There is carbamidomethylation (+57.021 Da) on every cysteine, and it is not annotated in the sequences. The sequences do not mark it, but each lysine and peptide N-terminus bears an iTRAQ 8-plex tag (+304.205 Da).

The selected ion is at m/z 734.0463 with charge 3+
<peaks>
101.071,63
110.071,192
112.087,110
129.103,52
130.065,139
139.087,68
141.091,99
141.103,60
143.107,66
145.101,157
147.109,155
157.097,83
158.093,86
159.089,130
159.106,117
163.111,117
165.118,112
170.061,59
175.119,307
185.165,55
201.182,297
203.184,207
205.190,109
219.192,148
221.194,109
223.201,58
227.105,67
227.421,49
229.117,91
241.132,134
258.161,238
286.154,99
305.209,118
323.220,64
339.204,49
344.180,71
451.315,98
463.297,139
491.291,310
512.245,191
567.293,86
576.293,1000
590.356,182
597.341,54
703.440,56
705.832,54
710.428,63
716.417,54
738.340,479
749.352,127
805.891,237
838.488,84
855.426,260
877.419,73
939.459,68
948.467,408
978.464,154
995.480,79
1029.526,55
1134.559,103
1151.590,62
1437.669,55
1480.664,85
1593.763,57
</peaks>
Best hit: WVLSGSN(deam)GVTRPEYSSR (firm, 99%)
Modifications: deamidation on N7
Bond coverage: 9 of 16
Fragment ions: 112.087 = immonium R-NH3, 129.103 = internal-GV-CO, 157.097 = internal-GV, 158.093 = y1-NH3, 159.089 = immonium W, 175.119 = y1, 463.297 = a1, 491.291 = b1, 512.245 = y4, 567.293 = y10-H2O 2+, 576.293 = y10 2+, 590.356 = b2, 703.440 = b3, 705.832 = y13 2+, 738.340 = y6, 749.352 = y14 2+, 805.891 = y15 2+, 855.426 = y16 2+, 877.419 = y7-NH3, 978.464 = y8-NH3, 995.480 = y8, 1134.559 = y10-NH3, 1151.590 = y10, 1480.664 = y14-NH3, 1593.763 = y15-NH3

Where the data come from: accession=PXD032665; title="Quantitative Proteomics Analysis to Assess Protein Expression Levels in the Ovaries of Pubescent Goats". The sample comes from Capra hircus. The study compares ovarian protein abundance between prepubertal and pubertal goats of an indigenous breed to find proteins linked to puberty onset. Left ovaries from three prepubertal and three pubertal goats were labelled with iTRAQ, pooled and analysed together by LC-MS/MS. The peptides result from digestion with trypsin. Instrument for these spectra: Q Exactive HF.